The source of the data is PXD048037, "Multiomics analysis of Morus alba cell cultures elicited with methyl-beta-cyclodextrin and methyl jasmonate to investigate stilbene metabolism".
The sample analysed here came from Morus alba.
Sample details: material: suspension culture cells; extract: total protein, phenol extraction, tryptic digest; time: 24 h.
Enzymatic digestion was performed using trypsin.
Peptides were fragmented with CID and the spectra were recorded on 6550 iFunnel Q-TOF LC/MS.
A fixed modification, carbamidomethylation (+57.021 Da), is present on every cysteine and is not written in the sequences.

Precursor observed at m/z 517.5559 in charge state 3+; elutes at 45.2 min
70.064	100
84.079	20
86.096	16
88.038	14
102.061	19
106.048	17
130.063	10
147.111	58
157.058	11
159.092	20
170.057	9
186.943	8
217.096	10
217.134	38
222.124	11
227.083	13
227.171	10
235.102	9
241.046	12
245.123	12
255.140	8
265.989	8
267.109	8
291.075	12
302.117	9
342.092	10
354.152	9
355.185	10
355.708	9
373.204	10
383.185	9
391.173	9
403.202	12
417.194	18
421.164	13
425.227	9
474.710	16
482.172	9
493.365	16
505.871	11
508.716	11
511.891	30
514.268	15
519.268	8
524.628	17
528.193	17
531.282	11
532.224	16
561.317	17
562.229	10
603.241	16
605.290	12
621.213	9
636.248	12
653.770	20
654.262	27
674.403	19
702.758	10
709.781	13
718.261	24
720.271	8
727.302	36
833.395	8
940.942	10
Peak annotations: y1+ (147.111), y6+ (833.395), y6++ (417.194), y7++ (474.710), y8++ (532.224), y10++ (653.770), y11++ (727.302), b2+ (245.123), b5+ (603.241), b6+ (718.261), a2+ (217.134), P immonium (70.064), D immonium (88.038), W immonium (159.092)
Proposed peptide: PFDQDDWEHYAK (fairly confident, 95%)
Modifications: none
Molecular formula: C71H91N17O23
Matched intensity: 39%
Neutral mass: 1549.646 Da
Termini: one end was not made by the enzyme
Order not shown by the fragments: D3-Q4, W7-A11